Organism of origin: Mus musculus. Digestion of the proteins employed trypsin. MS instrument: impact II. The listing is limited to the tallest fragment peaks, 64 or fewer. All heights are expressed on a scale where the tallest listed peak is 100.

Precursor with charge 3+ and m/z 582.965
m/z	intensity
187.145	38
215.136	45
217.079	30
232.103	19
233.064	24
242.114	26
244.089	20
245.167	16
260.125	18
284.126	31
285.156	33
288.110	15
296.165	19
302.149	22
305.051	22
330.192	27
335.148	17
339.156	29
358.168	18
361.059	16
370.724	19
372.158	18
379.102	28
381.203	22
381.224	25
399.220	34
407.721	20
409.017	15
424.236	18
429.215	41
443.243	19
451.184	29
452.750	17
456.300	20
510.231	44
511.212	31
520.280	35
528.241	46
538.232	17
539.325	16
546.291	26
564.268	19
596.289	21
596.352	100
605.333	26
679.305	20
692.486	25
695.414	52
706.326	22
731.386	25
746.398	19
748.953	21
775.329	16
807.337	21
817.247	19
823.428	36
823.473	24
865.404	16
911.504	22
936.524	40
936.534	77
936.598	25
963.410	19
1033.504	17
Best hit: AGDQGVPGEP(+15.99)GAVGPLGPR
Probability: 0.40
Alternatives: another sequence or form, 0.60
Neutral mass: 1745.873 Da
Labelled peaks:
242.11: internal-P(+15.99)GA
244.09: b3
285.16: internal-QGV
372.16: b4
510.23: b6-18
511.21: b6-17
528.24: b6
539.33: y5
596.35: y6
695.41: y7
823.47: y9
936.52: y10
963.41: b11-18